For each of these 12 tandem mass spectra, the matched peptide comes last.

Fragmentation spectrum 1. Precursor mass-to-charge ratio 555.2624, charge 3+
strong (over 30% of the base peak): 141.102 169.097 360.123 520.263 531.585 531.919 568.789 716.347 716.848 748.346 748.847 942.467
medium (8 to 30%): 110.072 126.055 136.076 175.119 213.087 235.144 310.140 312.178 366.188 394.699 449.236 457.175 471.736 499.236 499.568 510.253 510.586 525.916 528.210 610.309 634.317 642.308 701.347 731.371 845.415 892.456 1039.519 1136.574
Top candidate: APPDM[+15.9949]PPPGGPGQHHR (prob. 0.99)
Bond coverage: 13 of 15; Precursor neutral mass: 1662.765 Da
Ions assigned:
y1 175.119
y2 312.178
y3 449.236
y5 634.317
y6 731.371
y6²⁺ 366.188
y7²⁺ 394.699
y8 845.415
y9 942.467
y9²⁺ 471.736
y10 1039.519
y10²⁺ 520.263
y11 1136.574
y11²⁺ 568.789
y12²⁺ 642.308
y14²⁺ 748.346
y14³⁺ 499.236
y15³⁺ 531.585
b2 169.097
b5 528.210
y12-CH4SO²⁺ 610.309
y14-CH4SO²⁺ 716.347
a2 141.102
internal PD 213.087
internal PPD 310.140
internal PDM[+15.9949] 360.123
internal PPDM[+15.9949] 457.175
immonium H 110.072
y14³⁺ 13C 499.568
y15³⁺ 13C 531.919
y14-CH4SO²⁺ 13C 716.848
y14²⁺ 13C 748.847

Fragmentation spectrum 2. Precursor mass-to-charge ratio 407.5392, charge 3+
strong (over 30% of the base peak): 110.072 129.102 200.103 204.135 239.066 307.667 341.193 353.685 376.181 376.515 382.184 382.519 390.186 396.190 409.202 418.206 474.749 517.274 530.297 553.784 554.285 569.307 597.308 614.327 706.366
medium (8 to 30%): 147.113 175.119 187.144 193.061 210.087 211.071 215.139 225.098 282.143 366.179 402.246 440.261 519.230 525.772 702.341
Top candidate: NGTLQ[+0.9840]HEVHGK (prob. 0.98)
Bond coverage: 9 of 10; Precursor neutral mass: 1219.596 Da
Ions assigned:
y1 147.113
y2 204.135
y3 341.193
y4 440.261
y5 569.307
y6 706.366
y6²⁺ 353.685
y7²⁺ 418.206
y8²⁺ 474.749
y10²⁺ 553.784
y1-H2O 129.102
y7-H2O²⁺ 409.202
internal HEV 366.179
immonium H 110.072
y10²⁺ 13C 554.285

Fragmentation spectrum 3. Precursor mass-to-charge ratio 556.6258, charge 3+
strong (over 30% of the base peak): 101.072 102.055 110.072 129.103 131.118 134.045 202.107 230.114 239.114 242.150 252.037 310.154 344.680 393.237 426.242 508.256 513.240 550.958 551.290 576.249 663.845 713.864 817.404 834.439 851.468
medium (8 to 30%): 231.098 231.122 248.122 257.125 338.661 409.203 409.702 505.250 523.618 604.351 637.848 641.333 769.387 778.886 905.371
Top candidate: LQTHAHEPIKHQQT (prob. 0.99)
Bond coverage: 7 of 13; Precursor neutral mass: 1666.856 Da
Ions assigned:
y2 248.122
y4 513.240
y4²⁺ 257.125
y5 641.333
y7 851.468
y7²⁺ 426.242
y12²⁺ 713.864
b2 242.150
b5 551.290
b6²⁺ 344.680
b7 817.404
b7²⁺ 409.203
y1-H2O 102.055
y2-H2O 230.114
y2-NH3 231.098
y7-NH3 834.439
y13-NH3²⁺ 769.387
b11-H2O²⁺ 637.848
prec-NH3³⁺ 550.958
internal TH 239.114
immonium Q 101.072
immonium H 110.072
b7²⁺ 13C 409.702

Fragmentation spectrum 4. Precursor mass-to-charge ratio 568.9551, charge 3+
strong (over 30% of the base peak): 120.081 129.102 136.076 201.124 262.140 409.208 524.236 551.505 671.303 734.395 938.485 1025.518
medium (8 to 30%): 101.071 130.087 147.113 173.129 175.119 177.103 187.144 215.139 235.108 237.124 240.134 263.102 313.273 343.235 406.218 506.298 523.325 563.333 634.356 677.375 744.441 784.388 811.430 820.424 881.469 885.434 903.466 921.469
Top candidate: KITYQADTLFDFDK (prob. 0.99)
Bond coverage: 10 of 13; Precursor neutral mass: 1703.843 Da
Ions assigned:
y1 147.113
y2 262.140
y3 409.208
y4 524.236
y5 671.303
y6 784.388
y7 885.434
b3 343.235
b4 506.298
b5 634.356
b7 820.424
b8 921.469
y1-H2O 129.102
y1-NH3 130.087
b8-H2O 903.466
internal IT-CO 187.144
internal IT 215.139
internal FD-CO 235.108
internal FD 263.102
immonium Q 101.071
immonium F 120.081
immonium Y 136.076

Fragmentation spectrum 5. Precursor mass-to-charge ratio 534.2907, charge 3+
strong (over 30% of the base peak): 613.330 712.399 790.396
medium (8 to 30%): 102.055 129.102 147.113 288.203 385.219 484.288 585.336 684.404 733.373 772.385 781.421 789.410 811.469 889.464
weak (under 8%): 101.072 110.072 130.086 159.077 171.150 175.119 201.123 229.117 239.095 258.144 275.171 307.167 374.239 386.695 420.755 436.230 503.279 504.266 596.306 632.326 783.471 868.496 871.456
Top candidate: RVEVEVVGTQ[+0.9840]EVQK (prob. 0.95)
Bond coverage: 11 of 13; Precursor neutral mass: 1599.850 Da
Ions assigned:
y1 147.113
y2 275.171
y3 374.239
y4 503.279
y5 632.326
y6 733.373
y7 790.396
y8 889.464
b3 385.219
b4 484.288
b5 613.330
b5²⁺ 307.167
b6 712.399
b7 811.469
b8 868.496
y1-H2O 129.102
y1-NH3 130.086
y2-NH3 258.144
y7-H2O 772.385
y7-H2O²⁺ 386.695
y8-H2O 871.456
y8-H2O²⁺ 436.230
b5-NH3 596.306
a5 585.336
a6 684.404
a7 783.471
internal GT 159.077
internal VE-CO 201.123
internal VE 229.117
immonium Q 101.072
immonium E 102.055

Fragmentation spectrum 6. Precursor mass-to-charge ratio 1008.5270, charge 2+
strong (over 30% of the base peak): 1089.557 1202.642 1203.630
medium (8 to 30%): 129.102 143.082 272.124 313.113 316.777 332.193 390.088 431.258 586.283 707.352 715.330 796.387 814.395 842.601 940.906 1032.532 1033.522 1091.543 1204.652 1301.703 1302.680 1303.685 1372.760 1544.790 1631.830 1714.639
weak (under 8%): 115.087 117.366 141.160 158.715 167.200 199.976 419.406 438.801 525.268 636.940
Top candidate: AAELSN[+0.9840]GAVIGPDLFEVGQK (prob. 0.90)
Bond coverage: 11 of 19; Precursor neutral mass: 2015.039 Da
Ions assigned:
y3 332.193
y4 431.258
y9 1032.532
y10 1089.557
y11 1202.642
y12 1301.703
y13 1372.760
y15 1544.790
y16 1631.830
b2 143.082
b3 272.124
b8 715.330
b9 814.395
y1-H2O 129.102
b9-H2O 796.387
a2 115.087

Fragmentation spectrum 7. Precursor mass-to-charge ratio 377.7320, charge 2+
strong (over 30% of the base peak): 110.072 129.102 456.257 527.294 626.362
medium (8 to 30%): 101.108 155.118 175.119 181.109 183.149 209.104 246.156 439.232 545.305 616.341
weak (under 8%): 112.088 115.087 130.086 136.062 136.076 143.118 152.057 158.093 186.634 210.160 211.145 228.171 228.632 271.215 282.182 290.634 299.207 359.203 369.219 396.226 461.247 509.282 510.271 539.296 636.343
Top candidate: KVAPPSR (prob. 0.99)
Bond coverage: 5 of 6; Precursor neutral mass: 753.449 Da
Ions assigned:
y1 175.119
y3 359.203
y4 456.257
y4²⁺ 228.632
y5 527.294
y6 626.362
b2 228.171
b3 299.207
y1-NH3 158.093
y4-NH3 439.232
y5-H2O 509.282
y5-NH3 510.271
b2-H2O 210.160
b2-NH3 211.145
b3-NH3 282.182
a1 101.108
a3 271.215
prec-NH3²⁺ 369.219
immonium R-NH3 112.088

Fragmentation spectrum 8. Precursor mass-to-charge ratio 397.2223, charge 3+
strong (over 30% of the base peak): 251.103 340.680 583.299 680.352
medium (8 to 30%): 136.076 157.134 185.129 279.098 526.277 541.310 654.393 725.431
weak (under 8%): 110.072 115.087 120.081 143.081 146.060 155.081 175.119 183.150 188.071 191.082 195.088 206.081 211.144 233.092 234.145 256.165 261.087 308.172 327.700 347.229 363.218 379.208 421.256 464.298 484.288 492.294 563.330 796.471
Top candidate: DYLAALGHISK with an M+2 precursor (prob. 0.99)
Bond coverage: 8 of 10; Precursor neutral mass: 1188.645 Da (M+2 peak)
Ions assigned:
y2 234.145
y3 347.229
y4 484.288
y5 541.310
y6 654.393
y6²⁺ 327.700
y7 725.431
y7²⁺ 363.218
y8 796.471
b2 279.098
b2-H2O 261.087
a2 251.103
internal LAA 256.165
internal LGH 308.172
internal ALGH 379.208
internal LGHI 421.256
immonium H 110.072
immonium Y 136.076

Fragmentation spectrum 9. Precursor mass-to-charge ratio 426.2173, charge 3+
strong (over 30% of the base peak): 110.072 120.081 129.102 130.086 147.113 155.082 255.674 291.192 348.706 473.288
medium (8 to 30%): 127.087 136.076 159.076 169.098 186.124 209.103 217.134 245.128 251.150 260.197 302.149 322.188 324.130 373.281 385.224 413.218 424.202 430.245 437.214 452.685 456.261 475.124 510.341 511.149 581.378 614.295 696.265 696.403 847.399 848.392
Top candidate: KGPFC[+47.9847]DAHLLK (prob. 0.90)
Bond coverage: 8 of 10; Precursor neutral mass: 1275.630 Da
Ions assigned:
y1 147.113
y2 260.197
y3 373.281
y4 510.341
y4²⁺ 255.674
y5 581.378
y5²⁺ 291.192
y6 696.403
y6²⁺ 348.706
y7 847.399
y7²⁺ 424.202
b2 186.124
b4 430.245
b6 696.265
b8²⁺ 452.685
y1-H2O 129.102
y1-NH3 130.086
b2-NH3 169.098
b4-NH3 413.218
internal GP-CO 127.087
internal GP 155.082
internal AH 209.103
internal PF-CO 217.134
internal PF 245.128
internal HL 251.150
internal GPF 302.149
internal AHL 322.188
internal DAH 324.130
internal DAHL 437.214
internal C[+47.9847]DAH 475.124
internal PFC[+47.9847]D 511.149
immonium H 110.072
immonium F 120.081

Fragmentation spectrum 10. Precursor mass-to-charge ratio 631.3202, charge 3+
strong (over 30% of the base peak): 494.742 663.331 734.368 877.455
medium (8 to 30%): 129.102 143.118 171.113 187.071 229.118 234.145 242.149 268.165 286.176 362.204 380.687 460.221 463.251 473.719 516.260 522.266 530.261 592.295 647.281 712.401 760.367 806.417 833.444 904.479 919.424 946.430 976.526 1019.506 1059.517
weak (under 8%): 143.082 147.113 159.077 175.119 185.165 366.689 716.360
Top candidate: M[+15.9949]NKQELIDAVAAQ[+0.9840]TGASK (prob. 0.99)
Bond coverage: 12 of 17; Precursor neutral mass: 1890.939 Da
Ions assigned:
y1 147.113
y2 234.145
y4 362.204
y5 463.251
y6 592.295
y7 663.331
y8 734.368
y9 833.444
y10 904.479
y11 1019.506
b5 647.281
b6 760.367
b6²⁺ 380.687
b8²⁺ 494.742
b9 1059.517
b9²⁺ 530.261
y1-H2O 129.102
y8-H2O 716.360
internal AA 143.082
internal AV-CO 143.118
internal TG 159.077
internal AV 171.113
internal DA 187.071
internal ID 229.118
internal AVA 242.149

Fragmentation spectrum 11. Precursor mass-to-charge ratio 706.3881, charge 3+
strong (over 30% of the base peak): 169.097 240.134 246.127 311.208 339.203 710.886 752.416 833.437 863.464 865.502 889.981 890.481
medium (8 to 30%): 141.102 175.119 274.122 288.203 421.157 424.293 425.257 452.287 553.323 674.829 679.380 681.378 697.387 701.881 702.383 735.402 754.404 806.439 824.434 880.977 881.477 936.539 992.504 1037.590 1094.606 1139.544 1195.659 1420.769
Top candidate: PAAVLGTSPGATGTALAQQHLR (prob. 0.99)
Bond coverage: 17 of 21; Precursor neutral mass: 2116.142 Da
Ions assigned:
y1 175.119
y2 288.203
y3 425.257
y4 553.323
y5 681.378
y6 752.416
y7 865.502
y8 936.539
y9 1037.590
y10 1094.606
y11 1195.659
y14 1420.769
y14²⁺ 710.886
y15²⁺ 754.404
y17²⁺ 833.437
y18²⁺ 889.981
b2 169.097
b3 240.134
b4 339.203
b5 452.287
b8 697.387
y14-H2O²⁺ 701.881
y17-H2O²⁺ 824.434
y18-H2O²⁺ 880.977
b8-H2O 679.380
a2 141.102
a4 311.208
a5 424.293
y14-H2O²⁺ 13C 702.383
y18-H2O²⁺ 13C 881.477
y18²⁺ 13C 890.481

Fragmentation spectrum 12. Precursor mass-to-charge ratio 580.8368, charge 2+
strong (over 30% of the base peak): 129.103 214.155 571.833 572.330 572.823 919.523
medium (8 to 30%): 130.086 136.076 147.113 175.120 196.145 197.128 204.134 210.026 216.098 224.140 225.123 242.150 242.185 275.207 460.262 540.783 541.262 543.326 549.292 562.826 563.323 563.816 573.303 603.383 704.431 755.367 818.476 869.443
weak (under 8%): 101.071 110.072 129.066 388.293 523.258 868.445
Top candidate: QLTNTSQLKK (prob. 0.99)
Bond coverage: 7 of 9; Precursor neutral mass: 1159.659 Da
Ions assigned:
y1 147.113
y2 275.207
y3 388.293
y5 603.383
y6 704.431
y7 818.476
y8 919.523
y8²⁺ 460.262
b2 242.150
y1-H2O 129.103
y1-NH3 130.086
b2-H2O 224.140
b2-NH3 225.123
b5-NH3 541.262
b7-H2O 755.367
b8-H2O 868.445
b8-NH3 869.443
a1 101.071
a2 214.155
prec-H2O²⁺ 571.833
internal TN 216.098
internal LK 242.185
prec-H2O²⁺ 13C 572.330

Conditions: Species in the dataset: Homo sapiens and Burkholderia thailandensis. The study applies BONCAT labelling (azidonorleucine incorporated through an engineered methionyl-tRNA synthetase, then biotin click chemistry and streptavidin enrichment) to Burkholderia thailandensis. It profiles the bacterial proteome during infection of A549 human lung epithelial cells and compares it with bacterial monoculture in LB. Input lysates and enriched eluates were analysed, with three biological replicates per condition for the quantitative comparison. The digest was prepared with trypsin. Mass spectrometer used: Q Exactive.